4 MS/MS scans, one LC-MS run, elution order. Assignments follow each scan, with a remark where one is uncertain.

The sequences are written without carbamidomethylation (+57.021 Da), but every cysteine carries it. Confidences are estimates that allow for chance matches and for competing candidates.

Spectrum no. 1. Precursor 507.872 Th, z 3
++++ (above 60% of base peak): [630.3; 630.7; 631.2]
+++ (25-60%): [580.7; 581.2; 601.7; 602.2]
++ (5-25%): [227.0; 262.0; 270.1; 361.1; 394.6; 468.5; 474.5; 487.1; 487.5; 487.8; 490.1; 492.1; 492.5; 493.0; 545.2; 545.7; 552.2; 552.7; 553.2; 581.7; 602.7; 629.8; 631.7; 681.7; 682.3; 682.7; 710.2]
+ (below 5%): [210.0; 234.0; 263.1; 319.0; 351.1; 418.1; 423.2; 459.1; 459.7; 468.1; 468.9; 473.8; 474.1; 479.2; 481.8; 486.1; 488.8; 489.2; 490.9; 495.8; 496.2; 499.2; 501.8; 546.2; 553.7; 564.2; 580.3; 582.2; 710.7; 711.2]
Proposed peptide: TQGEDASMHAACSR as its M+1 isotope (possible); else TQ(deam)GEDASMHAACSR (unlikely)
Either deamidation, or the instrument picked a heavier isotope.
What each peak is for the first candidate: 262.0: y2 | 270.1: b3-NH3 | 493.0: y4 | 564.2: y5 | 602.2: b6 | 630.3: b12++

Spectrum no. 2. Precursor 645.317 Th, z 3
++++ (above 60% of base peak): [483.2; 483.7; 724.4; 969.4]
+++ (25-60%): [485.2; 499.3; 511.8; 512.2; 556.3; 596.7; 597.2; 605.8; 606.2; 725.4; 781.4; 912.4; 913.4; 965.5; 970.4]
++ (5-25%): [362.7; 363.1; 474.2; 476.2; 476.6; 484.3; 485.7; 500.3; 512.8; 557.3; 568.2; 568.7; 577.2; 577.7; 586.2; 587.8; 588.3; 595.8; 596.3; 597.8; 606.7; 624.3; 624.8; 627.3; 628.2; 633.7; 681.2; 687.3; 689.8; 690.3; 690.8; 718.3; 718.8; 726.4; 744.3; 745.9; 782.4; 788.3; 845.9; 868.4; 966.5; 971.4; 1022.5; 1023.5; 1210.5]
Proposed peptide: unassigned

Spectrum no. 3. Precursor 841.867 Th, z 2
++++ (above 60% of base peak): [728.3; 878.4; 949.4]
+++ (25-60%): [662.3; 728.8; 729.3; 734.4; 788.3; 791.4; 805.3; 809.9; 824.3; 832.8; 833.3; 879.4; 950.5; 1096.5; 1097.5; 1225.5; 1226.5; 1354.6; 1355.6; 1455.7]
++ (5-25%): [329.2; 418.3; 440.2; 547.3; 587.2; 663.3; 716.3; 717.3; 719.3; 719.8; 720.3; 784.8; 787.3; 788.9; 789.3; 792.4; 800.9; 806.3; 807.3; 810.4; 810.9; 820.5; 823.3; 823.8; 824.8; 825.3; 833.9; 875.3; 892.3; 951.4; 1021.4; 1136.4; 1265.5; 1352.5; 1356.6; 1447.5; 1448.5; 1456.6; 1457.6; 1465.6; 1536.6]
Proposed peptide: NLTEEM(ox)ASQ(deam)DESIAK (confident)
Elemental formula: C67H111N17O31S; Bond coverage: 14 of 14; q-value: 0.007
What each peak is: 329.2: b3 | 418.3: y4 | 440.2: b4-H2O | 547.3: y5 | 587.2: b5 | 662.3: y6 | 663.3: y6 iso1 | 716.3: b6-H2O | 717.3: b6-NH3 | 728.3: y13++ | 734.4: b6 | 784.8: y14++ | 787.3: b7-H2O | 788.3: b7-NH3 | 791.4: y7 | 792.4: y7 iso1 | 805.3: b7 | 806.3: b7 iso1 | 832.8: precursor-H2O++ | 875.3: b8-NH3 | 878.4: y8 | 879.4: y8 iso1 | 892.3: b8 | 949.4: y9 | 950.5: y9 iso1 | 1021.4: b9 | 1096.5: y10 | 1097.5: y10 iso1 | 1136.4: b10 | 1225.5: y11 | 1226.5: y11 iso1 | 1265.5: b11 | 1352.5: b12 | 1354.6: y12 | 1355.6: y12 iso1 | 1447.5: b13-H2O | 1455.7: y13 | 1456.6: y13 iso1 | 1465.6: b13 | 1536.6: b14

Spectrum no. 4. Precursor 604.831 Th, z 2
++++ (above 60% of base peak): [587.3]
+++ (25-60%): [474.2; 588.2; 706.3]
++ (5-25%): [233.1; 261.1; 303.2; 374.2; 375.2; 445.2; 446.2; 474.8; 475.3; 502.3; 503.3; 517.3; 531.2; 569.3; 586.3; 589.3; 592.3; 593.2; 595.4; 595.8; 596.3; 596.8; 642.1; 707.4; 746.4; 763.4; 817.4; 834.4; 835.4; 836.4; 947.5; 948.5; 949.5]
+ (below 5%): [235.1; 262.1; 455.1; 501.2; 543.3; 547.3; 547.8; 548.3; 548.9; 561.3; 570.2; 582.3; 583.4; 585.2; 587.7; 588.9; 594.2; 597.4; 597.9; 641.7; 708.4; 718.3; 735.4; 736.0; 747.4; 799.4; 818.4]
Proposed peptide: LFLQNFAAGAR as its M+1 isotope (confident)
Elemental formula: C56H86N16O14; Bond coverage: 6 of 10; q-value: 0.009
What each peak is: 233.1: a2 | 261.1: b2 | 303.2: y3 | 374.2: y4 or b3 | 445.2: y5 | 474.8: y9++ | 502.3: b4 | 547.8: y10++ | 592.3: y6 | 595.4: precursor-H2O++ | 706.3: y7 | 707.4: y7 iso1 | 746.4: b6-NH3 | 763.4: b6 | 834.4: y8 or b7 | 947.5: y9

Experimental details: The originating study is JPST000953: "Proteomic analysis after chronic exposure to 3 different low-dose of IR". The study examines how chronic exposure to low-dose ionizing radiation changes the whole-body proteome of medaka fish. Fish were exposed for 190 days to one of three dose rates (2.25, 21.01 or 204.3 mGy/day), and whole-body proteomes were analysed. Recorded for this sample: organism: Oryzias latipes; material: whole body. Protein digestion was performed with trypsin. Expect fragment mass errors of up to 0.5 m/z.